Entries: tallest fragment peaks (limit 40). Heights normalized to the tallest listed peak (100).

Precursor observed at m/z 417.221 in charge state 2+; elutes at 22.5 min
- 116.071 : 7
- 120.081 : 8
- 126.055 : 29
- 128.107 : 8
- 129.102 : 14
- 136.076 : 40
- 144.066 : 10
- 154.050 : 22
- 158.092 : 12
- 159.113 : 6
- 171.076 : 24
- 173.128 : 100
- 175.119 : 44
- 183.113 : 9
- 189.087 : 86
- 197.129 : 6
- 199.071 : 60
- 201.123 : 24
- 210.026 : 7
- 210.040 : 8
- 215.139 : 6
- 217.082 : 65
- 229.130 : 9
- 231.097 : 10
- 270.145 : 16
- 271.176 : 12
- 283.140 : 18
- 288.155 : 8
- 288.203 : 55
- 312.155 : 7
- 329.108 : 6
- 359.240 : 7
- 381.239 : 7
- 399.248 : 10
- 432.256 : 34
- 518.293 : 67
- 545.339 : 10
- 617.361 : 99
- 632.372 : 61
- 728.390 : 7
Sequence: SEVTELR (prob. 0.70) or none of these (prob. 0.30)
Measured neutral mass: 832.427 Da
Peak identities: y1 175.119, y2 288.203, y4 518.293, y5 617.361, b2 217.082, y1-NH3 158.092, y2-NH3 271.176, y6-H2O 728.390, b2-H2O 199.071, a2 189.087, a3 288.155, VT-CO internal 173.128, VT-H2O internal 183.113, VT internal 201.123, TE internal 231.097

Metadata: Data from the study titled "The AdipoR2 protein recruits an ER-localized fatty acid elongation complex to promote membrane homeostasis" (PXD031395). Organisms in this study: Caenorhabditis elegans and Homo sapiens. Enzyme: trypsin. Peptides were fragmented with HCD.